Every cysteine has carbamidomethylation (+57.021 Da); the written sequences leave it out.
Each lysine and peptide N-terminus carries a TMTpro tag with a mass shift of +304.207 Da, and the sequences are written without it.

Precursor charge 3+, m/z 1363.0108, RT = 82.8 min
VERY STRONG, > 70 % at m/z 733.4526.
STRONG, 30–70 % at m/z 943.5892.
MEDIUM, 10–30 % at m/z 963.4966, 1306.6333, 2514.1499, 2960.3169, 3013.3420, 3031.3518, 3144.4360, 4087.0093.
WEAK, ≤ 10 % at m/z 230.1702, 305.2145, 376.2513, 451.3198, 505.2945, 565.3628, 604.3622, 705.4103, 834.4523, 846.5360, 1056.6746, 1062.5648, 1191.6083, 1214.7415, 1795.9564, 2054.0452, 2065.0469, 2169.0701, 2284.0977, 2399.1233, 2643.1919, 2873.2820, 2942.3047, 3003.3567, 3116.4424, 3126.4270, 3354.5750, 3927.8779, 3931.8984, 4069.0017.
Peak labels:
m/z 451.3198: y1
m/z 565.3628: y2
m/z 733.4526: y4
m/z 846.5360: y5
m/z 943.5892: y6
m/z 1056.6746: y7
m/z 1214.7415: y9
m/z 376.2513: b1
m/z 505.2945: b2
m/z 604.3622: b3
m/z 705.4103: b4
m/z 834.4523: b5
m/z 963.4966: b6
m/z 1062.5648: b7
m/z 1191.6083: b8
m/z 1306.6333: b9
m/z 1795.9564: b11
m/z 2054.0452: b13
m/z 2169.0701: b14
m/z 2284.0977: b15
m/z 2399.1233: b16
m/z 2514.1499: b17
m/z 2643.1919: b18
m/z 2873.2820: b20
m/z 2960.3169: b21
m/z 3031.3518: b22
m/z 3144.4360: b23
m/z 3354.5750: b25
m/z 2942.3047: b21-18
m/z 3013.3420: b22-18
m/z 3126.4270: b23-18
m/z 3003.3567: a22
m/z 3116.4424: a23
m/z 4087.0093: precursor
m/z 305.2145: tag ion
Putative peptide: AEVTEEVEDGKEEDDDDETESALPIPANK (confident)
Modified residues: only the fixed ones; Theoretical neutral mass: 4086.0110 Da; Explained intensity: 94%; Cleavages seen: 24 of 28; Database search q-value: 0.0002; Precursor neutral mass: 4086.011 Da

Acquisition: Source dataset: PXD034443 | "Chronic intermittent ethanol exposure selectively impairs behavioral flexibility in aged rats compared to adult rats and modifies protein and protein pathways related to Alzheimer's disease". Source organism: Rattus norvegicus. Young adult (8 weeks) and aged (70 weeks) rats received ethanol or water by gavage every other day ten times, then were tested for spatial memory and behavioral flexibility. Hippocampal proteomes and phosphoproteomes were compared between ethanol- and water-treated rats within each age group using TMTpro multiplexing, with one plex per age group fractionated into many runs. The peptides result from digestion with trypsin. The instrument in this experiment was Q Exactive HF.